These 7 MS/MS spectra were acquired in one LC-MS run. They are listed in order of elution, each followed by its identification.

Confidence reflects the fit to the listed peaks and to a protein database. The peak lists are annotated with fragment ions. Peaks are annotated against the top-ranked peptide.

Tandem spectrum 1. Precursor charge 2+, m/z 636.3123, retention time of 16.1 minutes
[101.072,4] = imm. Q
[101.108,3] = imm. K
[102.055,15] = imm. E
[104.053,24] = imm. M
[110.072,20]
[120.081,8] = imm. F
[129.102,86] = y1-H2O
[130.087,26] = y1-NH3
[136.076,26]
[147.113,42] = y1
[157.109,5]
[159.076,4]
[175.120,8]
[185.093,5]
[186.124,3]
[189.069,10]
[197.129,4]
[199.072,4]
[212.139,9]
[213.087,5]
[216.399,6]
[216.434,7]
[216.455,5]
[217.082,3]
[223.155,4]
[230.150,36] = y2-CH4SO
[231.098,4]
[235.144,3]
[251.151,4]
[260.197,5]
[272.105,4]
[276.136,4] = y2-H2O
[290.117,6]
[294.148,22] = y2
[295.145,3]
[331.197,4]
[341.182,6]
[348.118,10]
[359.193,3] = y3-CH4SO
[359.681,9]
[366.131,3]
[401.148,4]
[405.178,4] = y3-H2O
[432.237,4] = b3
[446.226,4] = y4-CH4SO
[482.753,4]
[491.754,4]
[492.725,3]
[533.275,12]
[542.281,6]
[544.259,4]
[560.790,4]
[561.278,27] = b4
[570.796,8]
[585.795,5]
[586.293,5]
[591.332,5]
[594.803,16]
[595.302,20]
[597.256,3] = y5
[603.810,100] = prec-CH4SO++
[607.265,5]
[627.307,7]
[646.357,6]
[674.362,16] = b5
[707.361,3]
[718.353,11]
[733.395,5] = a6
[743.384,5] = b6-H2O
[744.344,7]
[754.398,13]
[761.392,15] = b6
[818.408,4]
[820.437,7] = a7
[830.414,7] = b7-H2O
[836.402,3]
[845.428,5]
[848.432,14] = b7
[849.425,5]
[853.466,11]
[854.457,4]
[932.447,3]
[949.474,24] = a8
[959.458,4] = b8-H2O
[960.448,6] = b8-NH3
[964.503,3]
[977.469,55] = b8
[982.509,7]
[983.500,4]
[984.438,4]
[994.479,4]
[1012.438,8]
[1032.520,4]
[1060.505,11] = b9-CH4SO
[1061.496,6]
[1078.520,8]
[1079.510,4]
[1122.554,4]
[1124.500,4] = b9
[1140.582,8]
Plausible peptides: {"RFQEISSEM(ox)K selected as M+1": "99%"}
Mods: oxidation on M9
Molecular formula: C53H87N15O19S
Calculated monoisotopic mass: 1269.6023 Da

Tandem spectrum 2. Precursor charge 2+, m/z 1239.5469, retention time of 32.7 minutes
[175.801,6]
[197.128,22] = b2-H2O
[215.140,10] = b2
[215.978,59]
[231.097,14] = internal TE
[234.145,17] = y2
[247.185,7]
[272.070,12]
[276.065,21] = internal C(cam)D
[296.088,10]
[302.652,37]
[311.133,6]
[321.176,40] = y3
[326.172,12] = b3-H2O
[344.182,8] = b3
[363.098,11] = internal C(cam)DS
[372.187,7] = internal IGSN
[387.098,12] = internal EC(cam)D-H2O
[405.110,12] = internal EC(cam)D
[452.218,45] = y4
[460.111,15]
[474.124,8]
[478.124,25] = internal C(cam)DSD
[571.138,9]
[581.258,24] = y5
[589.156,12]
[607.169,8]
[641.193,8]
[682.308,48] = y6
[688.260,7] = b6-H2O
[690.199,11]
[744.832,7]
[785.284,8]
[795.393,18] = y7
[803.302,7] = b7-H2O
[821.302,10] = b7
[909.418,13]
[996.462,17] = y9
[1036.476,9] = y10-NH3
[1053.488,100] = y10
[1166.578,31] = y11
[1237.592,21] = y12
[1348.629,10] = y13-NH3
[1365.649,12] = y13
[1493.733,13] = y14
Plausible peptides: {"ITEC(cam)DSDYQQAIGSNLTEMSSK selected as M+1": "99%"}
Mods: carbamidomethylation on C4
Molecular formula: C100H161N27O42S2
Calculated monoisotopic mass: 2476.0734 Da

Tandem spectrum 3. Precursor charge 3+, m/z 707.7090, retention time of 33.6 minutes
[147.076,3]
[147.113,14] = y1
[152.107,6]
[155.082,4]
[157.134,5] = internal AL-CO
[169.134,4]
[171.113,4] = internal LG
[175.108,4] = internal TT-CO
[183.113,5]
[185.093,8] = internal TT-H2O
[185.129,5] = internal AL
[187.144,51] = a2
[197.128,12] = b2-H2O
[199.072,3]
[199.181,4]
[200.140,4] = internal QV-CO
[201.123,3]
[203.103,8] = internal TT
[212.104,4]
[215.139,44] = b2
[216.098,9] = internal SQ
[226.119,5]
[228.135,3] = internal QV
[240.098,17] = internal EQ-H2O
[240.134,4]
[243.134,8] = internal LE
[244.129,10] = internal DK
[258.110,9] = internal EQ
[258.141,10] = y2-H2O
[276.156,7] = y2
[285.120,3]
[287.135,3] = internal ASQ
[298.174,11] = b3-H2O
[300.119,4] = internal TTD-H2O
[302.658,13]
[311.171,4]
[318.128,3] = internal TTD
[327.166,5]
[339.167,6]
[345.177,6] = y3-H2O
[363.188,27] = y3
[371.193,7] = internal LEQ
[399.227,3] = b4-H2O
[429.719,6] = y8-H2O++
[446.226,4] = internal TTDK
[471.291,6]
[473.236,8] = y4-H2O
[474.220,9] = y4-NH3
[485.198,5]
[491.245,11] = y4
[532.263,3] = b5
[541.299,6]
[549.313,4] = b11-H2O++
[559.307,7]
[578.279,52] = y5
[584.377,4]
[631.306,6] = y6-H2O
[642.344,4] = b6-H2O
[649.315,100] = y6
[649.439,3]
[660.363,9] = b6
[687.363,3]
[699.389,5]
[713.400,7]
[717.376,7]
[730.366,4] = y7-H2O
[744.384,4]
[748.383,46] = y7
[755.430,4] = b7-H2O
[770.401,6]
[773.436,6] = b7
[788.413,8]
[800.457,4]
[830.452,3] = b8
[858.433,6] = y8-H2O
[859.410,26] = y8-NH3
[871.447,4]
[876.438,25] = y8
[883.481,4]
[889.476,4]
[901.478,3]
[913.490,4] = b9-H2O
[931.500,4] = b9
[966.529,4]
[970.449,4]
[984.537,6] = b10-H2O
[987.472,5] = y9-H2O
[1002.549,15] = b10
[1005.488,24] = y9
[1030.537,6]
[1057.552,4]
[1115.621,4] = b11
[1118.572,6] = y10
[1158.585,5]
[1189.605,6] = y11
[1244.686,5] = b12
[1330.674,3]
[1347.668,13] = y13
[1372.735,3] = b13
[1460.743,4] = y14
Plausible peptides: {"ITTTDKLGTALEQVASQSEK selected as M+1": "99%"}
Mods: none
Molecular formula: C89H154N24O35
Calculated monoisotopic mass: 2119.1008 Da

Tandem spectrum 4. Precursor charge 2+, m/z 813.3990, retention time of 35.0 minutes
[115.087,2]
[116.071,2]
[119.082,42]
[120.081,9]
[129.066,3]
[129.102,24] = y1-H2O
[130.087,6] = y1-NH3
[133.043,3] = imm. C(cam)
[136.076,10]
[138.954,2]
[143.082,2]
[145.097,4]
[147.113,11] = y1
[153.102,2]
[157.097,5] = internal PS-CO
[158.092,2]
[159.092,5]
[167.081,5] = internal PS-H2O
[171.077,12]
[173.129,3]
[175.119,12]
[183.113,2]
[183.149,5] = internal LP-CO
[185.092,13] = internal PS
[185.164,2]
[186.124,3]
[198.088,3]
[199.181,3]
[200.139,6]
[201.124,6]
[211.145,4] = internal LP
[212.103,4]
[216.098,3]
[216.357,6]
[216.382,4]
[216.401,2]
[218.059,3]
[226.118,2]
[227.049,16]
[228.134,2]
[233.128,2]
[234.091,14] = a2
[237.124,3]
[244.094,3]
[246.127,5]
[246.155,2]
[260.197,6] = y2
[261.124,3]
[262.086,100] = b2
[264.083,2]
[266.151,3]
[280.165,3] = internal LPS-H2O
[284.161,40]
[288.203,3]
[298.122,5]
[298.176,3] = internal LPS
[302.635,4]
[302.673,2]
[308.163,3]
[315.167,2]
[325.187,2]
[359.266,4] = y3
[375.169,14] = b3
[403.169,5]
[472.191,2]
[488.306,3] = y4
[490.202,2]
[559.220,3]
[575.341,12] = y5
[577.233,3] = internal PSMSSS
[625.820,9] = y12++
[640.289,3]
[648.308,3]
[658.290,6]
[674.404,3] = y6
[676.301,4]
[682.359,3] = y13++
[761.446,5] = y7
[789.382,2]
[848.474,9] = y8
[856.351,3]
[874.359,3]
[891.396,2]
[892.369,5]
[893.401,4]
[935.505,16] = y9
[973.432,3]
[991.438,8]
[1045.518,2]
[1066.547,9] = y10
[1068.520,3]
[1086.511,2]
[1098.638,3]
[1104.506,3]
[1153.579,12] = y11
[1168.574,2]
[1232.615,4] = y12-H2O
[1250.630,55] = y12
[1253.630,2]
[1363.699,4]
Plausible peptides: {"TC(cam)LPSMSSSVSEVLK selected as M+1": "99%"}
Mods: carbamidomethylation on C2
Molecular formula: C67H117N17O25S2
Calculated monoisotopic mass: 1623.7848 Da

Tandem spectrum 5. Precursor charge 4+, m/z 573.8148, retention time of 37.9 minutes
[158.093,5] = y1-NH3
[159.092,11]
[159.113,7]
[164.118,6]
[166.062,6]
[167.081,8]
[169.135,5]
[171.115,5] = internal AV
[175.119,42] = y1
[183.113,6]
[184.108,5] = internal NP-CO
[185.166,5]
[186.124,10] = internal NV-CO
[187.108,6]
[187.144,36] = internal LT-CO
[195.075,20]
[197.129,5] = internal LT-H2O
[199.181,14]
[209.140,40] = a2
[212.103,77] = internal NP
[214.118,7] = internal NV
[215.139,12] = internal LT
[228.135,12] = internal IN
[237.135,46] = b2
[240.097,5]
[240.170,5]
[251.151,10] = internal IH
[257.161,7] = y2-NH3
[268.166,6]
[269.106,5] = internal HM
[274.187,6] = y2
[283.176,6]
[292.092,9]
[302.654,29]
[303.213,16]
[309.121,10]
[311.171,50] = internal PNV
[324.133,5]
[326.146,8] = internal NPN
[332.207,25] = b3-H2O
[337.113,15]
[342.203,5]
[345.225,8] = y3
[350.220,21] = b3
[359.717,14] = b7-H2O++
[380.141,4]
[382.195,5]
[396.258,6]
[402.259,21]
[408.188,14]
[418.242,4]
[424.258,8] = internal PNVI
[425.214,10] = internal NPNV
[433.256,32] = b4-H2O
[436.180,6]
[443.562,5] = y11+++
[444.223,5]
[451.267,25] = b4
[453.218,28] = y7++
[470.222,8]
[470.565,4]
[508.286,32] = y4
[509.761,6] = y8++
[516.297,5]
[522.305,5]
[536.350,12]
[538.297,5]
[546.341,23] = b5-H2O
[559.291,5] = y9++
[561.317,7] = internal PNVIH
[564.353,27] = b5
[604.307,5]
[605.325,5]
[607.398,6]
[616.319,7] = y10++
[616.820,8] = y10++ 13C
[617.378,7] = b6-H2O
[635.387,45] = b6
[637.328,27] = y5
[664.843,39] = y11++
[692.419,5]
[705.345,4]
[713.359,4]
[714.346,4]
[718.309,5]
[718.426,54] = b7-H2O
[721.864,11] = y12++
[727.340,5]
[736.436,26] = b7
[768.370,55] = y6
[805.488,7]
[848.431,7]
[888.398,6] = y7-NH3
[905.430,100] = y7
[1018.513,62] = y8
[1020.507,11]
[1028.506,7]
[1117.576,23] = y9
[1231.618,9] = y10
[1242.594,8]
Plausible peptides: {"HVLTLATINPNVIHMEYAVR selected as M+1": "99%"}
Mods: none
Molecular formula: C103H167N29O28S
Calculated monoisotopic mass: 2290.2256 Da

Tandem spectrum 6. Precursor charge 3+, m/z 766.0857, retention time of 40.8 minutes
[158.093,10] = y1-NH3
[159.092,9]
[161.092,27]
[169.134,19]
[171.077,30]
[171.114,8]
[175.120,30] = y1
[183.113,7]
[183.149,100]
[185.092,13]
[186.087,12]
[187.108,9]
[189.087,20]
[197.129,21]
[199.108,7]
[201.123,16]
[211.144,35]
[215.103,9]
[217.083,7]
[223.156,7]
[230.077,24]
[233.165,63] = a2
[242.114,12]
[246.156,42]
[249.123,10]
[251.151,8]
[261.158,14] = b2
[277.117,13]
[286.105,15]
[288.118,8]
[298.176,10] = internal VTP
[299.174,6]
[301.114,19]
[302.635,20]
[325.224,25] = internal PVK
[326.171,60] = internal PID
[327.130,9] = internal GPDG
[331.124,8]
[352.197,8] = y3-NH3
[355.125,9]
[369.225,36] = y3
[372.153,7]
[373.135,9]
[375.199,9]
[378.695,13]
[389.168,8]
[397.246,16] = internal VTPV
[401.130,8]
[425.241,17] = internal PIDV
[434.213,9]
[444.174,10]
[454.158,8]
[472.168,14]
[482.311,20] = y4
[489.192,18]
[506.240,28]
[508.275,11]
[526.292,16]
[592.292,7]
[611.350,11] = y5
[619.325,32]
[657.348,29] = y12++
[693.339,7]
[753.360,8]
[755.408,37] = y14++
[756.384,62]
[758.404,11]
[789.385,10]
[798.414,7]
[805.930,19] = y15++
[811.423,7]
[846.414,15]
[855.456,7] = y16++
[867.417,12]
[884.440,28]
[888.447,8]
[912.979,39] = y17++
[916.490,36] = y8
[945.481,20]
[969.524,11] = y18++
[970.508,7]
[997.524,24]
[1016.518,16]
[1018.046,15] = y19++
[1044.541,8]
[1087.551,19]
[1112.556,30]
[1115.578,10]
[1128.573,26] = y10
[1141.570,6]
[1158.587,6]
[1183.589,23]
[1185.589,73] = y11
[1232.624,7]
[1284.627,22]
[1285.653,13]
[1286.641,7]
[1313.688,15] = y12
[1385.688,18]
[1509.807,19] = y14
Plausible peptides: {"FIPIDVTPVKGPDGTFELPPR selected as M+1": "99%"}
Mods: none
Molecular formula: C108H167N25O30
Calculated monoisotopic mass: 2294.2311 Da

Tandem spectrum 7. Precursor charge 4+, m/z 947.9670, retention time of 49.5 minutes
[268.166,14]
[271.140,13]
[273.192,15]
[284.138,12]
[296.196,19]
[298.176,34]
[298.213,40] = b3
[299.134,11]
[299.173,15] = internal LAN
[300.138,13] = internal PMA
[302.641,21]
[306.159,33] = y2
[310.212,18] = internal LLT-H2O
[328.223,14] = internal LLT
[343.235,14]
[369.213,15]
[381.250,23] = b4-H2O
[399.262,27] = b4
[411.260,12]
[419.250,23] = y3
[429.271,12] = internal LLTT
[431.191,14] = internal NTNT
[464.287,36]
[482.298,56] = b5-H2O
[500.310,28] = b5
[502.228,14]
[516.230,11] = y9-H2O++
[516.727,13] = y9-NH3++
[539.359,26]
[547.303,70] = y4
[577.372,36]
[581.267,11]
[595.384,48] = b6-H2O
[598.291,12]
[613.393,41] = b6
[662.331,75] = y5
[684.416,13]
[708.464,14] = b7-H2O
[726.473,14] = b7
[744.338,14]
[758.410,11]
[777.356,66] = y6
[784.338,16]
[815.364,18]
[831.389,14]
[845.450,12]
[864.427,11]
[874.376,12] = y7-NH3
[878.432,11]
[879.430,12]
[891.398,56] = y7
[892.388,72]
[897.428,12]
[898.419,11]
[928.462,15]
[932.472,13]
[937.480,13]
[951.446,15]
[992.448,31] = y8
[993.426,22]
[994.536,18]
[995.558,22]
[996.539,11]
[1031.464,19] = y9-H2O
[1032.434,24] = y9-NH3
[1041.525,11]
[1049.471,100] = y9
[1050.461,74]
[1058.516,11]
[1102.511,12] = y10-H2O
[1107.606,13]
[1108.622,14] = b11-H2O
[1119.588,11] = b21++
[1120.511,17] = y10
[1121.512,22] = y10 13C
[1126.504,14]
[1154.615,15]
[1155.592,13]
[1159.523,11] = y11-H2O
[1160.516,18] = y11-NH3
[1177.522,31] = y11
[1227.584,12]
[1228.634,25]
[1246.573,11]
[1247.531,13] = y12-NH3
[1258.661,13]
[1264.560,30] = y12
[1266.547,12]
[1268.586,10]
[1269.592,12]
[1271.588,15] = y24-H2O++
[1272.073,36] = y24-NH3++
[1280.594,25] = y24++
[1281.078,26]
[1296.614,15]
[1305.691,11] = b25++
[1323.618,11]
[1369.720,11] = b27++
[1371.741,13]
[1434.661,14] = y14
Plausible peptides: {"ALLTTLLANTNTPMAFAEHLNDGLSGAGTNDDQLMR selected as M+2": "90%"}
Mods: none
Molecular formula: C160H260N46O56S2
Calculated monoisotopic mass: 3785.8353 Da

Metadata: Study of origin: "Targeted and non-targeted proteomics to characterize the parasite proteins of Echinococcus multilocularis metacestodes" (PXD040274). Source species: Echinococcus multilocularis. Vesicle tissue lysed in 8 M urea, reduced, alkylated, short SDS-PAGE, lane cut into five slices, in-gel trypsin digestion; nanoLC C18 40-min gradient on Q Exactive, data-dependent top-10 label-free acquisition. Conditions of this sample: material: metacestode vesicle tissue; method: nanoLC C18, Q Exactive, data-dependent label-free. Enzyme: trypsin. Fragmentation: HCD.